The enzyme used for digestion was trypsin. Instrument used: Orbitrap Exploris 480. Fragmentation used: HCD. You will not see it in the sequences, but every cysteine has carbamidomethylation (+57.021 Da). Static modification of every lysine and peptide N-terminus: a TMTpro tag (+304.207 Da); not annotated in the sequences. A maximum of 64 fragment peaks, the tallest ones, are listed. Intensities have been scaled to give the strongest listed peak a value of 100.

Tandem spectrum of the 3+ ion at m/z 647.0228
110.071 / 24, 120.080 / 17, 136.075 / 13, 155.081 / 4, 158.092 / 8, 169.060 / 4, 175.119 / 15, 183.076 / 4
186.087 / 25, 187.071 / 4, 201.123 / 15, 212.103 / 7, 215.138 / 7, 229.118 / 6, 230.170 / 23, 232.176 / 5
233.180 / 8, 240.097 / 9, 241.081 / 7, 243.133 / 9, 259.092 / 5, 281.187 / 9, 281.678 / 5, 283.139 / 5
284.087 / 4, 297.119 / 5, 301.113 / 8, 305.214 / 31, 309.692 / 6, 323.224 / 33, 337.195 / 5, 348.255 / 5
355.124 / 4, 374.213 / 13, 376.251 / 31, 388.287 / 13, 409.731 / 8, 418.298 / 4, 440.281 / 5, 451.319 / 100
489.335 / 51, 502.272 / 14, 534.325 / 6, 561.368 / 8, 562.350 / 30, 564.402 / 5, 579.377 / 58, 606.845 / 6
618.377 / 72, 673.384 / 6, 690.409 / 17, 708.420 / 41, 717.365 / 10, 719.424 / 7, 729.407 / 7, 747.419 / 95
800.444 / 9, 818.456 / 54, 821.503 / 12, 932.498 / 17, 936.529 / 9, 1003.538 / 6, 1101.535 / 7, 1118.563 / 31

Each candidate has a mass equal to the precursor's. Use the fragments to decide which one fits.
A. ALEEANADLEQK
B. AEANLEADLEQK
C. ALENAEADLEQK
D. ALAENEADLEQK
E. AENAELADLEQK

Answer: A
Matched ions (b and y): 13 for A, 9 for B, 11 for C, 10 for D and 9 for E.

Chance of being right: 0.99
Assigned peaks: 158.092 int. AN-28, 186.087 int. AN, 187.071 int. AD, 201.123 int. DL-28, 215.138 int. LE-28, 229.118 int. DL, 241.081 int. EE-18, 243.133 int. LE, 259.092 int. EE, 281.678 y2-17^2, 301.113 int. NAD, 305.214 tag ion, 348.255 a1, 376.251 b1, 451.319 y1, 489.335 b2, 561.368 y2-18, 562.350 y2-17, 579.377 y2, 618.377 b3, 690.409 y3-18, 708.420 y3, 719.424 a4, 729.407 b4-18, 747.419 b4, 800.444 b5-18, 818.456 b5, 821.503 y4, 932.498 b6, 936.529 y5, 1003.538 b7, 1101.535 b8-17, 1118.563 b8